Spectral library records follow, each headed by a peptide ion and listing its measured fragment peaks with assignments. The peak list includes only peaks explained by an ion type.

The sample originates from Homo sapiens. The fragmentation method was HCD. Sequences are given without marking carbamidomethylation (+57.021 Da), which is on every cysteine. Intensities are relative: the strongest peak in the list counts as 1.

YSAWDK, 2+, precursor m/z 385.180
ion 129.103: 0.111 "y1-H2O+"
ion 130.086: 0.083 "y1-NH3+"
ion 131.082: 0.015 "int. SA-CO"
ion 136.076: 1.000 "Imm-Y"
ion 147.113: 0.139 "y1+"
ion 159.079: 0.012 "int. SA"
ion 159.092: 0.110 "Imm-W"
ion 223.108: 0.182 "a2+"
ion 233.092: 0.028 "b2-H2O+"
ion 244.131: 0.011 "y2-H2O+"
ion 245.113: 0.023 "y2-NH3+"
ion 251.103: 0.044 "b2+"
ion 258.124: 0.032 "int. AW"
ion 262.140: 0.233 "y2+"
ion 302.114: 0.070 "int. WD"
ion 345.157: 0.011 "int. SAW"
ion 373.149: 0.024 "int. AWD"
ion 448.220: 0.120 "y3+"
ion 460.184: 0.033 "int. SAWD"
ion 519.257: 0.111 "y4+"
ion 606.289: 0.227 "y5+"
Confidence: 99%